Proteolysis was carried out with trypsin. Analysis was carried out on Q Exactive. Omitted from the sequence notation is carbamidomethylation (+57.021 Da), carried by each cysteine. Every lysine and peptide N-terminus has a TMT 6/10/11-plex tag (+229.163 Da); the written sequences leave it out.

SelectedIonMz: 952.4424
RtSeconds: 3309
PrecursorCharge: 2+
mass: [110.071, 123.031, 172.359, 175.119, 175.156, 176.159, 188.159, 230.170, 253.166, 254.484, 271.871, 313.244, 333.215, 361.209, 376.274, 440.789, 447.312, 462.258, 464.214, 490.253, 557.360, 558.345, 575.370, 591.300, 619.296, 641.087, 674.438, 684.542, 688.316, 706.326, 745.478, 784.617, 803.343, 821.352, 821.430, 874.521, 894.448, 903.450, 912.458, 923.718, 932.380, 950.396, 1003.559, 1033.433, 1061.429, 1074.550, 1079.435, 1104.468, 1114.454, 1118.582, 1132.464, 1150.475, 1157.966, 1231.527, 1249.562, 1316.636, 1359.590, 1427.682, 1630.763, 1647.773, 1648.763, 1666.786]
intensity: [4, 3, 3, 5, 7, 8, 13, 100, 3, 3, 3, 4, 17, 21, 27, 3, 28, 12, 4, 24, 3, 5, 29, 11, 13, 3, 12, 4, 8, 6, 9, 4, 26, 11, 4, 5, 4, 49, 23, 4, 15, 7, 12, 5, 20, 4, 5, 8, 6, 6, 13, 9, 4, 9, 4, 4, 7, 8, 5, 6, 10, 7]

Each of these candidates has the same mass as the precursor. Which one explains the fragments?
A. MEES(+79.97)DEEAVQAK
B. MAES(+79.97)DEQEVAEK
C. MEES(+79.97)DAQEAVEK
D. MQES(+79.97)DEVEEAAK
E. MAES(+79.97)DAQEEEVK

A
Matched b and y ions per candidate: 11 for A, 2 for B, 6 for C, 3 for D and 2 for E.

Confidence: almost certain
Interpreted peaks: 376.274 [y1]; 447.312 [y2]; 575.370 [y3]; 674.438 [y4]; 745.478 [y5]; 874.521 [y6]; 1003.559 [y7]; 1118.582 [y8]; 361.209 [b1]; 490.253 [b2]; 619.296 [b3]; 557.360 [y3-H2O]; 558.345 [y3-NH3]; 688.316 [b4-H3PO4]; 803.343 [b5-H3PO4]; 932.380 [b6-H3PO4]; 1061.429 [b7-H3PO4]; 1132.464 [b8-H3PO4]; 1231.527 [b9-H3PO4]; 1359.590 [b10-H3PO4]; 333.215 [a1]; 462.258 [a2]; 591.300 [a3]; 903.450 [parent-H3PO4(2+)]; 230.170 [intact tag]